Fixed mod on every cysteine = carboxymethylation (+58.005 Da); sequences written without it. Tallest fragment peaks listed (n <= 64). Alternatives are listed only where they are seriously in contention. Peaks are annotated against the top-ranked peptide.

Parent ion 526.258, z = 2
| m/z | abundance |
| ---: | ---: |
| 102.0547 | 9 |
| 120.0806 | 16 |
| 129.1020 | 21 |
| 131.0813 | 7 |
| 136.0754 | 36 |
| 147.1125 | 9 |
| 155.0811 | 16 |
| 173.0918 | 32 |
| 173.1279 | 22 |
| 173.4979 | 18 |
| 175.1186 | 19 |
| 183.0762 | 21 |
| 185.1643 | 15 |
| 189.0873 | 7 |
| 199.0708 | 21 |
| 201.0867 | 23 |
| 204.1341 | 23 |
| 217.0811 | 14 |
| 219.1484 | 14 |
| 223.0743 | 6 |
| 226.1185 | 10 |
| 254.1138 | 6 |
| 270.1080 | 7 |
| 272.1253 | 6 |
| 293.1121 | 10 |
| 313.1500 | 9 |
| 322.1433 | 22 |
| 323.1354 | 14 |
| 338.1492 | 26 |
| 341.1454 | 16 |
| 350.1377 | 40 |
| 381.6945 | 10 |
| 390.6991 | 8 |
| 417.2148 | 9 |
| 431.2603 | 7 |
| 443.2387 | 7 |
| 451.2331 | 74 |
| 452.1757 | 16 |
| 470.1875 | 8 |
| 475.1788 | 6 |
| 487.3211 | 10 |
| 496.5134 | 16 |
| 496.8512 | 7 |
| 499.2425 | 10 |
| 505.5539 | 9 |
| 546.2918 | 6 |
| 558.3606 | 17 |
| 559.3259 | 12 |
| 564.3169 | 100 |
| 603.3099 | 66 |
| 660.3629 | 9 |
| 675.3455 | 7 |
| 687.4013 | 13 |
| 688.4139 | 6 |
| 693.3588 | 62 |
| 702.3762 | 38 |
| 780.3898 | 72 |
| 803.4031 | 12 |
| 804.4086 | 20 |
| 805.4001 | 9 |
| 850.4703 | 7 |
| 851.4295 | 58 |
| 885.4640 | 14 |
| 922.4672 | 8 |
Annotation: 175.12 (y1), 338.15 (y2), 451.23 (y3), 564.32 (y4), 693.36 (y5), 780.39 (y6), 390.70 (y6(2+)), 851.43 (y7), 922.47 (y8), 201.09 (b2), 272.13 (b3), 675.35 (y5-H2O), 381.69 (y6-H2O(2+)), 417.21 (y7-H2O(2+)), 183.08 (b2-H2O), 254.11 (b3-H2O), 341.15 (b4-H2O), 470.19 (b5-H2O), 102.05 (a1), 173.09 (a2), 189.09 (int(SE-CO)), 199.07 (int(SE-H2O)), 217.08 (int(SE))
Proposed peptide: EAASELLM(diox)R
Confidence: very likely, 90%
Theoretical neutral mass: 1050.5016 Da; Explained intensity: 49%; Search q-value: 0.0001; Neutral mass: 1050.501 Da; Order taken from the database: none

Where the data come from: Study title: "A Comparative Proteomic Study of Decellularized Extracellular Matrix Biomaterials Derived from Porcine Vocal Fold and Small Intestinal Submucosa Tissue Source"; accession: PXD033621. The sample is from Sus scrofa. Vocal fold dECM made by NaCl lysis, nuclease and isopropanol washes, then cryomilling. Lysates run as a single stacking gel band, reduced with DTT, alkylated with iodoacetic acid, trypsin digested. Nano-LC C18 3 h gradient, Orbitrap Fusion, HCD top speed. The sample: material: small intestinal submucosa; treatment: decellularized (commercial). The protein sample was treated with trypsin for digestion. The instrument used was Orbitrap Fusion.